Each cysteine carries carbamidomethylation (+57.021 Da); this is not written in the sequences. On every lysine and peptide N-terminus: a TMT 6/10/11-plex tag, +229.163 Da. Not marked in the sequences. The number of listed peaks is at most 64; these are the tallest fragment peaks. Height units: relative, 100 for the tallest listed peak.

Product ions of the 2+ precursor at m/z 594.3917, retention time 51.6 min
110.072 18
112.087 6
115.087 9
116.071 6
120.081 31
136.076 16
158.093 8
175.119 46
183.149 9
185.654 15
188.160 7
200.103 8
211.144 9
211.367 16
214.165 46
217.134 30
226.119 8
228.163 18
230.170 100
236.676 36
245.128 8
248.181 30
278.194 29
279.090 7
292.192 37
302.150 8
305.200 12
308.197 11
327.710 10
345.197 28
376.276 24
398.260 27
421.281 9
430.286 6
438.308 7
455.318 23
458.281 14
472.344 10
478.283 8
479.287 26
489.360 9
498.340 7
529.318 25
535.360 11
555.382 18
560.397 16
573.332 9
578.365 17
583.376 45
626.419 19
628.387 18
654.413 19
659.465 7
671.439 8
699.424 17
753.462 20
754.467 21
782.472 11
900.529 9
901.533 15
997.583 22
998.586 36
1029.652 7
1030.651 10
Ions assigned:
* 230.170 = tag ion
* 345.197 = b1
* 376.276 = y1
* 430.286 = a2
* 458.281 = b2
* 489.360 = y2
* 529.318 = b3
* 560.397 = y3
* 628.387 = b4
* 659.465 = y4
* 699.424 = b5
Potential peptides:
#1 DLAVAIK [90%]
Modifications: only the fixed ones; Elemental formula: C49[13C]8H100N10[15N]2O14; Calculated monoisotopic mass: 1186.7691 Da; Error: -0.2 ppm; Share of listed intensity explained: 23%; Source protein: Small ribosomal subunit protein bS18 (rpsR, Q31P66); Measured neutral mass: 1186.769 Da; Order taken from the database: none

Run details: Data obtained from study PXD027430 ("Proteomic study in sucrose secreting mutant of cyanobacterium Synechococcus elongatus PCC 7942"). Species: Synechococcus elongatus PCC 7942 = FACHB-805. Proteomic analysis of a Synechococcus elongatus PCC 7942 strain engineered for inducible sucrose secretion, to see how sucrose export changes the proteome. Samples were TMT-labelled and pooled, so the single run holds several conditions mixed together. Sample details: strain: PCC 7942. The peptides result from digestion with trypsin. Instrument for these spectra: Q Exactive HF.